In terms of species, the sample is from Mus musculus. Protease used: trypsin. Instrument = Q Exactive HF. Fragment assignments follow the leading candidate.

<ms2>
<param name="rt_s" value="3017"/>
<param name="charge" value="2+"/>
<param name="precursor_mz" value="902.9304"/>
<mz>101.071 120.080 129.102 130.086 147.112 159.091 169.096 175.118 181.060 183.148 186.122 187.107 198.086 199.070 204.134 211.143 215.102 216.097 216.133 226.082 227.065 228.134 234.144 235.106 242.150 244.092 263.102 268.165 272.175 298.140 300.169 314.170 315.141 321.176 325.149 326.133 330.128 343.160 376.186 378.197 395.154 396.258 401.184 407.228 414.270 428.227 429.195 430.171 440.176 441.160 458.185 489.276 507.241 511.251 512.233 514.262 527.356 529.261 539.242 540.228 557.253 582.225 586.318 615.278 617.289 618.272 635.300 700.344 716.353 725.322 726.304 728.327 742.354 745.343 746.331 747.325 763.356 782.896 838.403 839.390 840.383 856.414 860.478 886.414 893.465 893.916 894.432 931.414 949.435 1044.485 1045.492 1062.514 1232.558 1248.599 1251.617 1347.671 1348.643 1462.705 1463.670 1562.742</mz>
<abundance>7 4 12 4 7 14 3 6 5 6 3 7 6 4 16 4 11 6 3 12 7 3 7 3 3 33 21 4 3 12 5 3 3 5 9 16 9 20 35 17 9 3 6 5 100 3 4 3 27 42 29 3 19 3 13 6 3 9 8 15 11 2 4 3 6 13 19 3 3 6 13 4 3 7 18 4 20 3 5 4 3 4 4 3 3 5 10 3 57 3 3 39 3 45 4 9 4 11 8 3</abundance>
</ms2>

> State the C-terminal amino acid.
Lysine, written K.

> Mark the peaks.
ion	m/z
y1	147.112
y2	234.144
y3	321.176
y4	378.197
y5	507.241
y6	635.300
y7	763.356
y8	949.435
y9	1062.514
y10	1248.599
y11	1347.671
y12	1462.705
b2	244.092
b3	343.160
b4	458.185
b5	557.253
b7	856.414
y1-H2O	129.102
y1-NH3	130.086
y2-H2O	216.133
y6-H2O	617.289
y6-NH3	618.272
y7-H2O	745.343
y7-NH3	746.331
y8-H2O	931.414
y9-NH3	1045.492
b2-H2O	226.082
b2-NH3	227.065
b3-H2O	325.149
b3-NH3	326.133
b4-H2O	440.176
b4-NH3	441.160
b5-H2O	539.242
b5-NH3	540.228
b6-H2O	725.322
b6-NH3	726.304
b7-H2O	838.403
b7-NH3	839.390
a1	101.071
a2	216.097
a5	529.261
p-H2O++	893.916
internal DV-CO	187.107
internal DV	215.102
internal WL-CO	272.175
internal WL	300.169
internal VDV	314.170
internal DVD	330.128
internal DVW	401.184
internal LWQ	428.227
internal DVDV	429.195
internal DVWL	514.262
W immonium	159.091

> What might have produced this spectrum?
QDVDVWLWQQEGSSK
Estimated confidence: 99%
Runners-up: n/a

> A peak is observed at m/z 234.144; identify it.
At m/z 234.144: y2, corresponding to the last 2 residues (SK), charge 1+.

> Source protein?
3-hydroxyanthranilate 3,4-dioxygenase (Haao, Q78JT3), residues 224 to 238.